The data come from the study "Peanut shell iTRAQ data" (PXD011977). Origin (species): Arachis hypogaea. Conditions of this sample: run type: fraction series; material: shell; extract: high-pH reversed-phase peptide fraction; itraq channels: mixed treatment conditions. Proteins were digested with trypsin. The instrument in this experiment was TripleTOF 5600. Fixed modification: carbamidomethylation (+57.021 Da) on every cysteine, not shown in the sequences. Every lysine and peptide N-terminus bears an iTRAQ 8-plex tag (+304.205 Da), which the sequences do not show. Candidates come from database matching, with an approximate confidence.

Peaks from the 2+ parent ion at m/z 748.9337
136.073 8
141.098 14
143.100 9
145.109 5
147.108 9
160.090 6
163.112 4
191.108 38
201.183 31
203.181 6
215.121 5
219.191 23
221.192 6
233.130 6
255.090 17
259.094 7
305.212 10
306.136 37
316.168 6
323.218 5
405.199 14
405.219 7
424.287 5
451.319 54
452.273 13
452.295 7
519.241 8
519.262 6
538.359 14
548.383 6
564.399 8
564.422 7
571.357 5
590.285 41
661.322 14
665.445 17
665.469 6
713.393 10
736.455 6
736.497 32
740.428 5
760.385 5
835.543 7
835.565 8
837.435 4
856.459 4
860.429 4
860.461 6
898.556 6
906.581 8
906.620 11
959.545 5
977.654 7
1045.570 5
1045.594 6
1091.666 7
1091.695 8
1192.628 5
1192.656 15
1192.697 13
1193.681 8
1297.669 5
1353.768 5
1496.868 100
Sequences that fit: {"FFNFVSK": "98%"}
Chemical formula: C59[13C]14H109N15[15N]2O16
Mass error: -8.0 ppm
Intensity explained: 30%
Bond coverage: 5 of 6
Observed mass: 1495.853 Da
Order taken from the database: F2-N3
Fragment assignments: y1 (451.319) | y2 (538.359) | y6 (1045.594) | b1 (452.273) | b3 (713.393) | b4 (860.461) | b5 (959.545) | a1 (424.287) | a2 (571.357) | precursor-NH3(2+) (740.428) | precursor (1496.868) | intact tag (305.212)